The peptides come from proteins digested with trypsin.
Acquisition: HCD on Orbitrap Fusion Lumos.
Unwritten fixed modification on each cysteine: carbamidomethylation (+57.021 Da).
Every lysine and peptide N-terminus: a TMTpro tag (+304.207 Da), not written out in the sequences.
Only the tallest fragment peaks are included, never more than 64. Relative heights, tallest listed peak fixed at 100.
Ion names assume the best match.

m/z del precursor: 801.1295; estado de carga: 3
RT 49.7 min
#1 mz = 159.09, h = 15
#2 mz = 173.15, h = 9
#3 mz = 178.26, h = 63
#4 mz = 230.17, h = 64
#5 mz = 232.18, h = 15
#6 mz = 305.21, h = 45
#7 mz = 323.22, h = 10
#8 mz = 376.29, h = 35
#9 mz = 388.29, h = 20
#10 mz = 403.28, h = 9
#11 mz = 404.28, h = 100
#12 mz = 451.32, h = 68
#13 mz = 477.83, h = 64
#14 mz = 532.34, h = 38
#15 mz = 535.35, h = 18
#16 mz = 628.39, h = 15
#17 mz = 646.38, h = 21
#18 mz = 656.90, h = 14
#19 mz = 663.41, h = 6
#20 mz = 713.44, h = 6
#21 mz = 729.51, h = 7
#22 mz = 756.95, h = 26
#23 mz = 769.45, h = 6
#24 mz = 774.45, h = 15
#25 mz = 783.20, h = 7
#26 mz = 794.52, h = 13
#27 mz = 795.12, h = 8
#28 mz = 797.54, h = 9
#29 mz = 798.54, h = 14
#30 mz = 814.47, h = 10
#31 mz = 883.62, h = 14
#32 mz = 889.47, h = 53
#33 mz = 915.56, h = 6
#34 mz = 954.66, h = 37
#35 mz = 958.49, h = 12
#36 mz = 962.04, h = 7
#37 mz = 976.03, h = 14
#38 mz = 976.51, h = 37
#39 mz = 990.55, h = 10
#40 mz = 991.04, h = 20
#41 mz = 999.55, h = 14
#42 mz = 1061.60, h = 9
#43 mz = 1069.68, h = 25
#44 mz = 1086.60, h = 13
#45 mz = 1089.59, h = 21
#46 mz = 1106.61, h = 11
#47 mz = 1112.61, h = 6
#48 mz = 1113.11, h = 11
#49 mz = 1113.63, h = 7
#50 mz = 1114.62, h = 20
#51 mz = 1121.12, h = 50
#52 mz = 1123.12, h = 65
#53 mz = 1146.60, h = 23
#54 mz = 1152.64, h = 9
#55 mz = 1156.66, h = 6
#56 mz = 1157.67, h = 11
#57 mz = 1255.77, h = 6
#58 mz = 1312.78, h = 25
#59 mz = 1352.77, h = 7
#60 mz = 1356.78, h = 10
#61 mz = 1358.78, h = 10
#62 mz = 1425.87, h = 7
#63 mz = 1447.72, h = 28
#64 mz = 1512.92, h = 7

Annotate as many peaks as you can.
y1 +K (451.32), y2 +K (883.62), y3 +A (954.66), y3++ (477.83), y4 +D (1069.68), y4++ (535.35), y5 +W (1255.77), y5++ (628.39), y6 +G (1312.78), y6++ (656.90), y7 +L (1425.87), y7++ (713.44), y8 +S (1512.92), y8++ (756.95), y9++ +D (814.47), y12++ +QNQ (999.55), b1 +V (404.28), b2 +Q (532.34), b3 +N (646.38), b4 +Q (774.45), b5 +D (889.47), b6 +S (976.51), b7 +L (1089.59), b8 +G (1146.60), b10 +WD (1447.72), b12++ +AK (976.03), y12-H2O++ (990.55), y12-NH3++ (991.04), b6-H2O (958.49), a1 (376.29), a7 (1061.60), precursor-H2O+++ (795.12), W immonium (159.09), intact tag (305.21)

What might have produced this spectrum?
{"VQNQDSLGWDAKK": "99%"}

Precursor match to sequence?
The mass error is +3.5 ppm, as the calculated m/z is 801.1267.

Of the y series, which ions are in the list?
y1, y2, y3, y4, y5, y6, y7, y8, y9 and y12.